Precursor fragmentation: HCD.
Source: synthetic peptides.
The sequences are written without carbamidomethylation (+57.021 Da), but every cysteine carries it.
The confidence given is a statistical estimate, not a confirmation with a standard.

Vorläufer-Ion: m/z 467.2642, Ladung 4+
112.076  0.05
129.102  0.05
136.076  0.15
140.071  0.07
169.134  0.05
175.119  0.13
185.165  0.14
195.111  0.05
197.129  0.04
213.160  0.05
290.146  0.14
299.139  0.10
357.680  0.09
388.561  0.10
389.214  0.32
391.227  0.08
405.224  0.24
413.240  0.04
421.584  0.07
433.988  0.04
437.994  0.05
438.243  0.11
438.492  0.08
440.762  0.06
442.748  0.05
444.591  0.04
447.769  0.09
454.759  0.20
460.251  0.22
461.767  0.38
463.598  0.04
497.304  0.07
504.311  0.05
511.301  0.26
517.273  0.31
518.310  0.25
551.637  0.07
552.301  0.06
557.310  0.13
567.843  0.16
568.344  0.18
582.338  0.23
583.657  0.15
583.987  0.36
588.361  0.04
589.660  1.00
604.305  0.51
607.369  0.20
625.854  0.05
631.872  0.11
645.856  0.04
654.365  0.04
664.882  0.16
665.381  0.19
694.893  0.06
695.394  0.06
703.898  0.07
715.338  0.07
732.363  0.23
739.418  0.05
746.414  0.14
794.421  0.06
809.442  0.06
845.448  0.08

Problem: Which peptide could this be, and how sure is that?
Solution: VPFTRGLHLLQSGAVDR - 0.99

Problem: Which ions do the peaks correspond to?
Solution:
- 169.13: a2
- 175.12: y1
- 195.11: y3²⁺
- 197.13: b2
- 290.15: y2
- 357.68: y7-H2O²⁺
- 389.21: y3
- 405.22: internal-FTR
- 421.58: b11³⁺
- 454.76: b8²⁺
- 460.25: y4
- 511.30: b9²⁺
- 517.27: y5
- 557.31: y15³⁺
- 567.84: b10²⁺
- 568.34: b10²⁺ 13C
- 589.66: y16³⁺
- 604.31: y6
- 631.87: b11²⁺
- 694.89: b13-H2O²⁺
- 695.39: b13-H2O²⁺ 13C
- 703.90: b13²⁺
- 715.34: y7-NH3
- 732.36: y7
- 739.42: b14²⁺
- 845.45: y8

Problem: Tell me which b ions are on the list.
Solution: b2, b8, b9, b10, b11, b13 and b14.

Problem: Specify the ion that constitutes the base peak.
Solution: Assignment for m/z 589.660: y16³⁺, i.e. the last 16 residues (PFTRGLHLLQSGAVDR), charge 3+.